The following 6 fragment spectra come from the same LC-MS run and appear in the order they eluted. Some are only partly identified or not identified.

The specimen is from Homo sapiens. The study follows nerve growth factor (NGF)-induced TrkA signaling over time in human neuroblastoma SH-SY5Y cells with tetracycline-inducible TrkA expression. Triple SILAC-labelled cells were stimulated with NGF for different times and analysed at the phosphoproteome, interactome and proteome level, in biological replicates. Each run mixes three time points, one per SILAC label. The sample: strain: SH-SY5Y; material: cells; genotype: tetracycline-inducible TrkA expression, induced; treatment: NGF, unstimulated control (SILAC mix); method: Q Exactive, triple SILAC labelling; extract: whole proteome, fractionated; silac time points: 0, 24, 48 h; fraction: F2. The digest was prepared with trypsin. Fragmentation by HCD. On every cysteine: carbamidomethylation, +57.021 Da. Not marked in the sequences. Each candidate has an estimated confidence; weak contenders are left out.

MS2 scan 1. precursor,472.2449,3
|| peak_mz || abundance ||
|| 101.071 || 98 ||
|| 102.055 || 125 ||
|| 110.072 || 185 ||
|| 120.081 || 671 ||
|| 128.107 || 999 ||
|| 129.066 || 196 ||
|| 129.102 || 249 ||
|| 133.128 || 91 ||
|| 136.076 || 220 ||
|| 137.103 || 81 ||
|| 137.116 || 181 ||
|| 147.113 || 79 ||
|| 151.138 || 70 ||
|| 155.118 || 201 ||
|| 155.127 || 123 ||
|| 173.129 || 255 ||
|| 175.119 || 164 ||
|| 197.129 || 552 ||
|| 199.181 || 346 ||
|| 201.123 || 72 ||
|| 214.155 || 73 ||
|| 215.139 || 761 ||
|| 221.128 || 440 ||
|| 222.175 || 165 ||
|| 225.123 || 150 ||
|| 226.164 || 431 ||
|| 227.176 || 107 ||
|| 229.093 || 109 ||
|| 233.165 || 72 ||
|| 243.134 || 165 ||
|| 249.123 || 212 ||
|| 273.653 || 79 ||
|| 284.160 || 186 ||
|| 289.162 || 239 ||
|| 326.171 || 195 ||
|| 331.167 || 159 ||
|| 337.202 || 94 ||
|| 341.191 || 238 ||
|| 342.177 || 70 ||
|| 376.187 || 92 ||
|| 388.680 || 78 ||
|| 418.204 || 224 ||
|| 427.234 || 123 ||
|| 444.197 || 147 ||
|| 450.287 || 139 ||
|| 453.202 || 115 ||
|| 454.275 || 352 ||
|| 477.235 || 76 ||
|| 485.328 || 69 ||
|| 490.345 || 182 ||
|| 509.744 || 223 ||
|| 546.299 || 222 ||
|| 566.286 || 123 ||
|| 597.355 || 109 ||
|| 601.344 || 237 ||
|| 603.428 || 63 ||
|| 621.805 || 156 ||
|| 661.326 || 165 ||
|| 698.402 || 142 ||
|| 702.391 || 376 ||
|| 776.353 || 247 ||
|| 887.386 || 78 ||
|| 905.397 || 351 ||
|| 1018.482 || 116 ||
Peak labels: 101.07 (Q immonium); 102.06 (E immonium); 128.11 (a1); 175.12 (y1); 273.65 (y4^2+); 284.16 (b2); 289.16 (y2); 331.17 (y5^2+); 388.68 (y6^2+); 418.20 (y3); 444.20 (y7-H2O^2+); 453.20 (y7^2+); 509.74 (y8^2+); 546.30 (y4); 566.29 (y9^2+); 621.81 (y10-NH3^2+); 661.33 (y5); 776.35 (y6); 887.39 (y7-H2O); 905.40 (y7); 1018.48 (y8)
Hits:
1. [Acetyl]-LQLLEDDKENR: very high
Elemental formula: C59H99N17O23
Calculated mass: 1413.7100 Da
Cleavages seen: 9 of 10
Protein: Poly [ADP-ribose] polymerase 1 (PARP1, P09874)
Location: 572-582

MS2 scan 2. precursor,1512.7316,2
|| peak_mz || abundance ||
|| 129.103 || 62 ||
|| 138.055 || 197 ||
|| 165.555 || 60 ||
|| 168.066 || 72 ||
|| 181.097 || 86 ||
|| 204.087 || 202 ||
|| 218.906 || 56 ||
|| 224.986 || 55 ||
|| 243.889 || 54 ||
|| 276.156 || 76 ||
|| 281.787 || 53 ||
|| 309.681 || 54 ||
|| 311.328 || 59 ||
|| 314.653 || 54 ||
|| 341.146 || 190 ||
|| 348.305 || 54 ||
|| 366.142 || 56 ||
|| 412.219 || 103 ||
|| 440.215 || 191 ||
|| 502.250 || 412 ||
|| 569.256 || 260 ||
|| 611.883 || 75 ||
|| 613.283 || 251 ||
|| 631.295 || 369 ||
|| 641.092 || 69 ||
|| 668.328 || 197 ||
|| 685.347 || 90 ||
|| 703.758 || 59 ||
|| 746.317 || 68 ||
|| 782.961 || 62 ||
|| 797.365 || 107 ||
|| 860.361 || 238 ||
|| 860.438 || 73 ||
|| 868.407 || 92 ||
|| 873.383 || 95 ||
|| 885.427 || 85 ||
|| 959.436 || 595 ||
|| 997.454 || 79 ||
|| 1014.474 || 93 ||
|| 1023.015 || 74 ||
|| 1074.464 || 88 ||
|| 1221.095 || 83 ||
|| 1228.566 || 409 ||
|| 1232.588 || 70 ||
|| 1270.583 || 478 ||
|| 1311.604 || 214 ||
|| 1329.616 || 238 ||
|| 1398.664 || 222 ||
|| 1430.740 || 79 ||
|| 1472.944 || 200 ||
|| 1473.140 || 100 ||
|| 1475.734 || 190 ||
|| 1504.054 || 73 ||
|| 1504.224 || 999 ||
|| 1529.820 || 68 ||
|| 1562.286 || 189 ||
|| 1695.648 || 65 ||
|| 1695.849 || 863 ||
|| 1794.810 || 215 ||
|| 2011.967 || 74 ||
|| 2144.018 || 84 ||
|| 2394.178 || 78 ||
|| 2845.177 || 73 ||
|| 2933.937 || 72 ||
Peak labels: 129.10 (y1-H2O); 276.16 (y2); 341.15 (b4-NH3); 440.22 (b5-NH3); 502.25 (y4); 569.26 (b6-NH3); 613.28 (y5-H2O); 631.30 (y5); 668.33 (b7-NH3); 685.35 (b7); 746.32 (y6); 797.37 (b8-NH3); 860.36 (y8); 868.41 (b9-NH3); 885.43 (b9); 959.44 (y9); 997.45 (b10-NH3); 1014.47 (b10); 1074.46 (y10); 1270.58 (y12); 1311.60 (b13-H2O); 1329.62 (b13); 1398.66 (y13); 1504.22 (parent-NH3^2+); 1695.85 (y16); 2394.18 (b24)
Hits:
1. QGTAVEVEAESLDPTVKPVDVGGDEPEEK: high
Elemental formula: C128H206N32O52
Calculated mass: 3023.4459 Da
Cleavages seen: 13 of 28
Protein: Nuclear autoantigenic sperm protein (NASP, P49321)
Location: 289-317

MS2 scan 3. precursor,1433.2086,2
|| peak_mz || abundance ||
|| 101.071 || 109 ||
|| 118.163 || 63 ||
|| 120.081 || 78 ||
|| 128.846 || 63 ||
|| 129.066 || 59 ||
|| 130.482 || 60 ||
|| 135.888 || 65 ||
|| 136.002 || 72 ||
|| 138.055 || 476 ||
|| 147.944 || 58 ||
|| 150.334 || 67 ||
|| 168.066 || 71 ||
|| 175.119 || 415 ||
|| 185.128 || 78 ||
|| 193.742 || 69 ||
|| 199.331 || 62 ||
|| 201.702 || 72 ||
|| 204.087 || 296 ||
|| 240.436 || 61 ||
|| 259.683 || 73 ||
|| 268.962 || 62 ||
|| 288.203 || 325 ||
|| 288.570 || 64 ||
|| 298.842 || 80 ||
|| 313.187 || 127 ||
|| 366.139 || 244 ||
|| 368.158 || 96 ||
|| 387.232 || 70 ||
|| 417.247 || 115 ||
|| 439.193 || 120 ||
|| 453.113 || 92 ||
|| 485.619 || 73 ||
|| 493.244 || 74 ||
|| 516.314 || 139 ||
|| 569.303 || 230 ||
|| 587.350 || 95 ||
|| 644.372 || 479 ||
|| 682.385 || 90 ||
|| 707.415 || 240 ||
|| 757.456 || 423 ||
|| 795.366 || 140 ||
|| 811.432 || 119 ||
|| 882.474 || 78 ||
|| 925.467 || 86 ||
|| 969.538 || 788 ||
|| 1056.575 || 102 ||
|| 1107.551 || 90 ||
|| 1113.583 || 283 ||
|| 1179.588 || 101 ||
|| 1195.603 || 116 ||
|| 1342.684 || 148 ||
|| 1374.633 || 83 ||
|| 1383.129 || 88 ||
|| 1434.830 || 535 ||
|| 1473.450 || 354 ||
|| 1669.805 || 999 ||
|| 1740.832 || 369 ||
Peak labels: 101.07 (Q immonium); 129.07 (internal-AG); 175.12 (y1); 185.13 (b2); 288.20 (y2); 313.19 (b3); 417.25 (y3); 516.31 (y4); 569.30 (b6); 587.35 (y5); 644.37 (y6); 682.39 (b7); 757.46 (y7); 811.43 (b8); 925.47 (b9); 969.54 (y9); 1056.58 (y10); 1107.55 (b11-NH3); 1113.58 (y11); 1195.60 (b12); 1342.68 (y13); 1669.81 (y16); 1740.83 (y17)
Hits:
1. ALQAGQLENQAAPDDTQGSPDLGAVELR selected as M+1: high
Elemental formula: C119H194N36O46
Calculated mass: 2863.3948 Da
Cleavages seen: 19 of 27
Protein: Serine/threonine-protein kinase N1 (PKN1, Q16512)
Location: 187-214

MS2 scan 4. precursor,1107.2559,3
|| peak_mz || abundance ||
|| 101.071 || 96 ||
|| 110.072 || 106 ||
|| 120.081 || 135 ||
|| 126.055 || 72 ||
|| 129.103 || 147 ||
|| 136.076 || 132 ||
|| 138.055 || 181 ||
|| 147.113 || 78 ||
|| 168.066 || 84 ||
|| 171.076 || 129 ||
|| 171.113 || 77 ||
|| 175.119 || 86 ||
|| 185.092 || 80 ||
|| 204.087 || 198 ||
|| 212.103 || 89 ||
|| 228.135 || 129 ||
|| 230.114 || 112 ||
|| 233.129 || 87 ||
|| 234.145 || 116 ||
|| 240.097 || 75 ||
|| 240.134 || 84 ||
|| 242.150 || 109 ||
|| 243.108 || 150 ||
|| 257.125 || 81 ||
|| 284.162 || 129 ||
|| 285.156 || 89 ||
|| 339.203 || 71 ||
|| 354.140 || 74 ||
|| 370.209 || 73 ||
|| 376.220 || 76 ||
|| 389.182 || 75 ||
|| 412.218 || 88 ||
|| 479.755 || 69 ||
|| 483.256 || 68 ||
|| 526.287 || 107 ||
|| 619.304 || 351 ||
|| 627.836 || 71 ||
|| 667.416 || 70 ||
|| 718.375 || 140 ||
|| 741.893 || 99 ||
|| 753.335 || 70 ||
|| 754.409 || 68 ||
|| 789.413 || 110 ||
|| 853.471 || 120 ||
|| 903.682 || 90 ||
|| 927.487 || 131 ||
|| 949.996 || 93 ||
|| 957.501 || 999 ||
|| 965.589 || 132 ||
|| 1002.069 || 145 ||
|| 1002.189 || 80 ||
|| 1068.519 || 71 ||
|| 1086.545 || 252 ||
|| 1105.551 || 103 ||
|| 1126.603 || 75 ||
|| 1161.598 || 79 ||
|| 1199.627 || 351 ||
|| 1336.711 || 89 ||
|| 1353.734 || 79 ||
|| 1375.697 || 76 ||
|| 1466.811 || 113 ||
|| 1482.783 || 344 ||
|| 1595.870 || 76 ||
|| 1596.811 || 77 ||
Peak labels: 101.07 (a1); 129.10 (y1-H2O); 147.11 (y1); 171.11 (internal-LG); 185.09 (internal-PS); 212.10 (b2-H2O); 228.14 (internal-GAV); 230.11 (b2); 234.15 (y2); 240.13 (internal-PAA); 242.15 (internal-LQ); 243.11 (internal-QN); 257.13 (internal-QQ); 284.16 (internal-PSV); 285.16 (internal-AVGG); 339.20 (internal-PAAV); 370.21 (internal-LQQ); 376.22 (y4); 412.22 (b4-H2O); 483.26 (b5-H2O); 526.29 (internal-PSVLE); 619.30 (y7); 627.84 (b13^2+); 718.38 (y8); 741.89 (y16^2+); 789.41 (y9); 853.47 (b17-NH3^2+); 957.50 (y11); 1068.52 (y12-H2O); 1086.55 (y12); 1126.60 (b11); 1199.63 (y13); 1336.71 (b14-NH3); 1353.73 (b14); 1466.81 (b15); 1482.78 (y16); 1595.87 (y33^2+); 1596.81 (y17)
Hits:
1. QTSLAGEKPTLGAVLQQNPSVLEPAAVGGEAASK selected as M+1: low
2. QTSLAGEKPTLGAVLQ[Deamidated]QNPSVLEPAAVGGEAASK: very low

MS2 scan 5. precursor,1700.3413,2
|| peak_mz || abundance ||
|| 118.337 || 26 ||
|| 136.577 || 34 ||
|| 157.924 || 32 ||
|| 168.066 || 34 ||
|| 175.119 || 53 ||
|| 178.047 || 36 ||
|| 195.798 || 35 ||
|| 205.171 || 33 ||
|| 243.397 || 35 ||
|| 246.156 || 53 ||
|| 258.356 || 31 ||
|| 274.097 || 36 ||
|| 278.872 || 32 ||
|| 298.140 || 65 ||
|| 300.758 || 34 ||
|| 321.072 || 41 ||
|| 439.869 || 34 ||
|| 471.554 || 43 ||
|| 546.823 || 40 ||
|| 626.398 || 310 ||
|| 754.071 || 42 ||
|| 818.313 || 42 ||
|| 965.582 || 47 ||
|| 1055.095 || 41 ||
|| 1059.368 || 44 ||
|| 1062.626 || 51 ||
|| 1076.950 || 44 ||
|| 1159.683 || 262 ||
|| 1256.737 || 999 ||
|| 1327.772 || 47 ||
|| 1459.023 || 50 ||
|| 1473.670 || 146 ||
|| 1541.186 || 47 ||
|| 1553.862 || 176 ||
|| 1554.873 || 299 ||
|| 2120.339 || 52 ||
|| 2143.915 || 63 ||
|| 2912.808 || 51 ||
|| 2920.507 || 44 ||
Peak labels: 175.12 (y1); 246.16 (y2); 298.14 (internal-PEA); 626.40 (y6); 965.58 (y9); 1062.63 (y10); 1159.68 (y11); 1256.74 (y12); 1327.77 (y13); 1553.86 (y15); 1554.87 (y15 isotope)
Hits:
1. NAETPEATTQQETDTDLPEAPPPPLEPAVIAR selected as M+1: moderate
2. N[Deamidated]AETPEATTQQETDTDLPEAPPPPLEPAVIAR: very low
Protein: Cell cycle and apoptosis regulator protein 2 (CCAR2, Q8N163)
Location: 481-512

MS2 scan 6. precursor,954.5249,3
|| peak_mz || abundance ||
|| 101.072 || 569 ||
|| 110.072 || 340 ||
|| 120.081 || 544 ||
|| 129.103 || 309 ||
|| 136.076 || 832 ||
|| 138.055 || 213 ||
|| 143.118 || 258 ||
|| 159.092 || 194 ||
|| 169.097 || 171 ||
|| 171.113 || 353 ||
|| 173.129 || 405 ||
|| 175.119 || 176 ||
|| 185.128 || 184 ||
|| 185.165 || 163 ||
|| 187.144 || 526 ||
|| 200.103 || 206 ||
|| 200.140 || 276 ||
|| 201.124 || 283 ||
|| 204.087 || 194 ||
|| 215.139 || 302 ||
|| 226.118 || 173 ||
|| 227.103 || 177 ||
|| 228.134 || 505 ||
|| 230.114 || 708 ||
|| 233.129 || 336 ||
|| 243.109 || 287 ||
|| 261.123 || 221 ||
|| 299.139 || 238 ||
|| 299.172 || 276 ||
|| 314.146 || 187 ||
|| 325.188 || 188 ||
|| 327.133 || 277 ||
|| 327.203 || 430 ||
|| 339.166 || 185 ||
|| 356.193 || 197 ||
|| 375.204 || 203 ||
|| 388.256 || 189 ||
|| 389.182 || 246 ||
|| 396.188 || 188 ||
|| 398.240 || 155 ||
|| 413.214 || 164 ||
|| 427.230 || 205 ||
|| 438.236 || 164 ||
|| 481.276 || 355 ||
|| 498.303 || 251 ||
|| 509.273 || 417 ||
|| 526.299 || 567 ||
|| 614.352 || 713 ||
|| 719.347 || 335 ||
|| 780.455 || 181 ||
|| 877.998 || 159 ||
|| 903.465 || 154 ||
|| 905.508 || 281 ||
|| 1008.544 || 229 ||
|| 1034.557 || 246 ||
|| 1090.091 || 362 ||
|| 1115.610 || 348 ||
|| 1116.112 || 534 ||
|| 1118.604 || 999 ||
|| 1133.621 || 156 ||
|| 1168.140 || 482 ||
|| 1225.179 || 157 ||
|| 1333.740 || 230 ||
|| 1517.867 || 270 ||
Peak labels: 101.07 (Q immonium); 110.07 (H immonium); 129.10 (y1-H2O); 136.08 (Y immonium); 143.12 (a2); 171.11 (b2); 299.17 (b3); 314.15 (internal-AQN); 327.20 (internal-NLV); 356.19 (internal-QNL); 388.26 (y3); 396.19 (b4-NH3); 413.21 (b4); 427.23 (internal-AQNL); 498.30 (a5); 509.27 (b5-NH3); 526.30 (b5); 614.35 (y5); 905.51 (y7); 1034.56 (y8); 1090.09 (y19^2+); 1115.61 (y9-H2O); 1118.60 (y20^2+); 1133.62 (y9); 1168.14 (y21^2+); 1333.74 (y11); 1517.87 (y13)
Hits:
1. VAQNLVGPDNVHVALSLVEYKPELQK selected as M+1: high
Elemental formula: C129H210N34O39
Calculated mass: 2859.5494 Da
Cleavages seen: 13 of 25
Protein: Structural maintenance of chromosomes protein 2 (SMC2, O95347)
Location: 593-618